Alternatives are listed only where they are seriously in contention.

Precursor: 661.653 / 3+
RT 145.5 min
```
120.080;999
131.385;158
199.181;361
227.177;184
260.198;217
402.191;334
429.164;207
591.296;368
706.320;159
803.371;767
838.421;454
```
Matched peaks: 120.080 [imm(F)], 199.181 [a2], 227.177 [b2], 260.198 [y2], 402.191 [y7 2+], 591.296 [y5], 706.320 [y6], 803.371 [y7]
Top hit: ILDISMMTGFAPDTDDLK, high, 90%
Molecular formula: C86H139N19O30S2 | Theoretical neutral mass: 1981.9377 Da | Intensity explained: 81% | Bond coverage: 5 of 17 | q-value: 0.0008 | Species: Homo sapiens | Neutral mass: 1981.937 Da | Order not fixed by the main ion series: D3-A11, T14-D16, L17-K18

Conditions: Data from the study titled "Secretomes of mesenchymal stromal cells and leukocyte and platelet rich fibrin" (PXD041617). Organism: Homo sapiens. Digestion: trypsin. Instrument: LTQ Orbitrap Elite, HCD.